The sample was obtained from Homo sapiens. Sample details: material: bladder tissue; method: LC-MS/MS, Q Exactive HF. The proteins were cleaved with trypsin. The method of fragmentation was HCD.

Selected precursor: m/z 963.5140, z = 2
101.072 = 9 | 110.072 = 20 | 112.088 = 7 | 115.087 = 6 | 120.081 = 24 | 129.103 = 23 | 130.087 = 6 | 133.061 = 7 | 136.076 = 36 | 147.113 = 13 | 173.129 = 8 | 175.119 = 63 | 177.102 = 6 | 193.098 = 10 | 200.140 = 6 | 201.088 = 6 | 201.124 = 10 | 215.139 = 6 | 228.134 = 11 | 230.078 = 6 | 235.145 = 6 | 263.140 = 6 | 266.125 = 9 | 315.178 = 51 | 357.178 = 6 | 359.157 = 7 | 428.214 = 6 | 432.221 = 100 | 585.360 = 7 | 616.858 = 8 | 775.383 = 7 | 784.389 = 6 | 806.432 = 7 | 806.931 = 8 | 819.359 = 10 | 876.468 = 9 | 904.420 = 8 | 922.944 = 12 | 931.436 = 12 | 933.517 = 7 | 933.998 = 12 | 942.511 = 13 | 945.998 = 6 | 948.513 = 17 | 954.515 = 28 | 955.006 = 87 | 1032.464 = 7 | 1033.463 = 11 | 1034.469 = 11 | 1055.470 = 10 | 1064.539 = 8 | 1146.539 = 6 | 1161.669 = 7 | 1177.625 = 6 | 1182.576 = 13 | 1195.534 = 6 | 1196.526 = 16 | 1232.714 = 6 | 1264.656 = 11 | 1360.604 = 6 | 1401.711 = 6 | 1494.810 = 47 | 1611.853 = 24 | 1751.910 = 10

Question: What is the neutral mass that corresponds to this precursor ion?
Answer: The m/z less the proton mass (1.00728), all multiplied by 2, is 1925.013 Da.

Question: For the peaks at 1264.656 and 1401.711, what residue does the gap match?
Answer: Observed 137.055, residue mass 137.059, matched to histidine (H).

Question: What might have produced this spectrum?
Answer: SARPLHSLSVLAFDQER
Match probability: 99%
Not ruled out: nothing close

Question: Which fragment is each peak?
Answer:
101.07,imm. Q
110.07,imm. H
112.09,imm. R-17
120.08,imm. F
173.13,SL-28 internal
175.12,y1
201.12,SL internal
315.18,b3
432.22,y3
616.86,b12(2+)
806.43,y14(2+)
806.93,y14(2+) 13C
954.52,precursor-18(2+)
955.01,precursor-17(2+)
1064.54,y9
1161.67,b11
1177.63,y10
1232.71,b12
1264.66,y11
1401.71,y12
1494.81,b14
1611.85,y14
1751.91,b16

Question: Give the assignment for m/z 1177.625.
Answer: At m/z 1177.625: y10, corresponding to the last 10 residues (LSVLAFDQER), charge 1+.